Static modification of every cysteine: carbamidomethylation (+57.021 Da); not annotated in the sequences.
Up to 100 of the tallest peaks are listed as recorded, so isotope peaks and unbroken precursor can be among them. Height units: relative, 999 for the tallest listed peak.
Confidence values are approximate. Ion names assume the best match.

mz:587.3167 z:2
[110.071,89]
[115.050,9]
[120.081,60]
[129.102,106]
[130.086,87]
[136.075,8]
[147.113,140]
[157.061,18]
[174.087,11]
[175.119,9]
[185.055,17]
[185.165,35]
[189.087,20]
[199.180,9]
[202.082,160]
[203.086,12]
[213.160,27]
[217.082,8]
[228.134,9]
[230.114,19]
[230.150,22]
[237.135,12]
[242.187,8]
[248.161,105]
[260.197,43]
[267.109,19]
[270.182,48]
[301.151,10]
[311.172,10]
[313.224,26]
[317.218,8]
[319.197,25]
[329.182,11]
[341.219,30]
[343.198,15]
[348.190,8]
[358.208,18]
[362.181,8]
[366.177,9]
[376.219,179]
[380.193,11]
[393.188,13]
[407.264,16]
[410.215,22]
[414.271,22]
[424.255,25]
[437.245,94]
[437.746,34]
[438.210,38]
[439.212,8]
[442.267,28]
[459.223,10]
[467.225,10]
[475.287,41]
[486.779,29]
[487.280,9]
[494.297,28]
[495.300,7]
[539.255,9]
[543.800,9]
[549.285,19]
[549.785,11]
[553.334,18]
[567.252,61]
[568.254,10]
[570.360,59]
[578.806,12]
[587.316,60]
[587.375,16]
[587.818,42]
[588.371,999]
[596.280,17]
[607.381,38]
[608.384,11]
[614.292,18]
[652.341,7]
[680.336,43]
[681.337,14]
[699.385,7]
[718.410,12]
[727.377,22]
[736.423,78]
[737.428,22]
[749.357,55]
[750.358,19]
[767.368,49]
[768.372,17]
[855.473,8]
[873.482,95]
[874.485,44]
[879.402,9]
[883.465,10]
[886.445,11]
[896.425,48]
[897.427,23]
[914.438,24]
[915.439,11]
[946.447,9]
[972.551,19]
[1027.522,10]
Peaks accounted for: b2 at 202.082 | y1 at 147.113 | y1-18 at 129.102 | y7 at 873.482 | y7^2 at 437.245 | imm H at 110.071 | y1-17 at 130.086 | y6 at 736.423 | b5 at 567.252 | imm F at 120.081 | precursor^2 at 587.316 | b7-18 at 749.357 | b7 at 767.368 | b8-18 at 896.425 | y7 M+1 at 874.485 | y2 at 260.197 | b6 at 680.336 | precursor^2 M+1 at 587.818 | y5 at 607.381 | b4 at 438.210 | y7^2 M+1 at 437.746 | y8^2 at 486.779 | y4 at 494.297 | b8 at 914.438 | b8-18 M+1 at 897.427 | a4 at 410.215 | y6 M+1 at 737.428 | int(HE) at 267.109 | b7-18 M+1 at 750.358 | y8 at 972.551 | b2-17 at 185.055 | b7 M+1 at 768.372 | y3 at 407.264 | b6 M+1 at 681.337 | b2 M+1 at 203.086 | precursor-17^2 at 578.806 | int(VH) at 237.135 | y6-18 at 718.410 | a2 at 174.087 | y5 M+1 at 608.384 | a8 at 886.445 | b8 M+1 at 915.439 | int(HEL) at 380.193 | b9 at 1027.522 | b5 M+1 at 568.254 | b3 at 301.151 | int(HELS) at 467.225 | y8^2 M+1 at 487.280 | y9^2 at 543.800 | int(VHE) at 366.177 | a5 at 539.255 | int(HEL-18) at 362.181 | b4 M+1 at 439.212 | int(LSF) at 348.190 | y7-18 at 855.473 | y2-18 at 242.187 | y4 M+1 at 495.300 | a6 at 652.341
Assignment: SNVHELSFLK
Reliability: 99%
Formula: C53H84N14O16
Explained intensity: 49%
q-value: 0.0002
Stretches of unproven order: none

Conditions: Cleaved with trypsin. Mass spectrometer Orbitrap Exploris 480, fragmentation HCD.